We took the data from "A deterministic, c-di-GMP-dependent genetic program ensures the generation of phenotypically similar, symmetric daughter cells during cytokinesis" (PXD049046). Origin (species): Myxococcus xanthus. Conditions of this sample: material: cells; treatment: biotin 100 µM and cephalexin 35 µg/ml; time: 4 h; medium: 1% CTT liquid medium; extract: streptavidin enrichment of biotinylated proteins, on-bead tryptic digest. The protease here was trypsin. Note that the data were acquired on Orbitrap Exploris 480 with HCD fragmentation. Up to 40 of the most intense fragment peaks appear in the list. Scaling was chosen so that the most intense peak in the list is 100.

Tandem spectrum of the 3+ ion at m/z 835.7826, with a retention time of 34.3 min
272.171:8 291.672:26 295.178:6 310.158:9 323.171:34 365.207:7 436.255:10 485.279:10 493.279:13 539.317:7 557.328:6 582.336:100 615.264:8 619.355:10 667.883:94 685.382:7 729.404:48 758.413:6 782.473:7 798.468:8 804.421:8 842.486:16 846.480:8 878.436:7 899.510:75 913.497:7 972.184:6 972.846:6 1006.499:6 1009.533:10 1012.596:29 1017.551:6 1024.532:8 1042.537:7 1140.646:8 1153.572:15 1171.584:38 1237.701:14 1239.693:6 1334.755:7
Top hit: LTGVSVQLDEEPPQLGLFPAAAPR
ID confidence: 99%
Other contenders: n/a
Calculated mass: 2504.3275 Da
Matched intensity: 86%
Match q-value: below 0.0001
Precursor neutral mass: 2504.326 Da
Order taken from the database: L1-S5, P23-R24
What each peak is:
* 272.171 = y2
* 485.279 = y5
* 582.336 = y6
* 291.672 = y6 2+
* 729.404 = y7
* 365.207 = y7 2+
* 842.486 = y8
* 899.510 = y9
* 1012.596 = y10
* 1140.646 = y11
* 1237.701 = y12
* 619.355 = y12 2+
* 1334.755 = y13
* 667.883 = y13 2+
* 1024.532 = y19 2+
* 557.328 = b6
* 685.382 = b7
* 798.468 = b8
* 913.497 = b9
* 1042.537 = b10
* 1171.584 = b11
* 539.317 = b6-H2O
* 1153.572 = b11-H2O
* 323.171 = int(PPQ)
* 436.255 = int(PPQL)
* 493.279 = int(PPQLG)